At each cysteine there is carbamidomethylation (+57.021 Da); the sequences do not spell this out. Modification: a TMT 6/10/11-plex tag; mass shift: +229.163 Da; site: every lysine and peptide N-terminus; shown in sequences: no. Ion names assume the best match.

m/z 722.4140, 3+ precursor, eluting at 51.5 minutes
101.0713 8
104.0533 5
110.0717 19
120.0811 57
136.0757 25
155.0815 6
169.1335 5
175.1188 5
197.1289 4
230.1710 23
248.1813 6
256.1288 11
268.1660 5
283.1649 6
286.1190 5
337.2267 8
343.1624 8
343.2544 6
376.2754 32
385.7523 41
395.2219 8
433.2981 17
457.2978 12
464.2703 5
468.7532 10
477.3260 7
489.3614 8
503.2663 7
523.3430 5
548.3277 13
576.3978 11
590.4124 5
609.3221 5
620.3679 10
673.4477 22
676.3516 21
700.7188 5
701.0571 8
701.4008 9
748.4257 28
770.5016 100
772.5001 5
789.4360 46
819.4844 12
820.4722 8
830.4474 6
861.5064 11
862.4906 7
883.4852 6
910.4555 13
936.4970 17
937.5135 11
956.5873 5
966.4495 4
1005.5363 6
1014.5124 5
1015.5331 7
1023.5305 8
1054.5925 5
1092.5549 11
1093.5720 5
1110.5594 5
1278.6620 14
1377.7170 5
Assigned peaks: 376.2754 [y1], 489.3614 [y2], 576.3978 [y3], 673.4477 [y4], 337.2267 [y4 2+], 770.5016 [y5], 385.7523 [y5 2+], 956.5873 [y7], 464.2703 [b2], 676.3516 [b4], 789.4360 [b5], 936.4970 [b6], 1023.5305 [b7], 1110.5594 [b8], 1005.5363 [b7-H2O], 1092.5549 [b8-H2O], 1278.6620 [b10-H2O], 1377.7170 [b11-H2O], 169.1335 [int. VP-CO], 197.1289 [int. VP], 120.0811 [immonium F], 230.1710 [tag ion]
Peptide: FSPDIFSSVSVPPSLK
Confidence in the match: very high, 99%
Also possible: none
PTMs: only the fixed ones
Explained intensity: 55%
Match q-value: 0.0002
Protein match: Enhancer of mRNA-decapping protein 4 (Edc4, Q3ZAV8)
Order not fixed by the main ion series: F1-S2, P3-D4, S10-V11

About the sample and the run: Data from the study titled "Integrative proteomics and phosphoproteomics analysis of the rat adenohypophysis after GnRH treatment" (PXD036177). Sample from Rattus norvegicus. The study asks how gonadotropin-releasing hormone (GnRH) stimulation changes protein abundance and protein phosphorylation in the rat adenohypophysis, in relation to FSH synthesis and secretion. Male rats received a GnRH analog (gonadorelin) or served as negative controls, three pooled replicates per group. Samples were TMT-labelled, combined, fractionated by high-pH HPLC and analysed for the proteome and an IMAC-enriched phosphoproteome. Sample details: material: adenohypophysis; multiplexed conditions: negative control and GnRH (gonadorelin) treated. The digesting enzyme was trypsin. Precursors were fragmented using HCD; instrument: Q Exactive HF.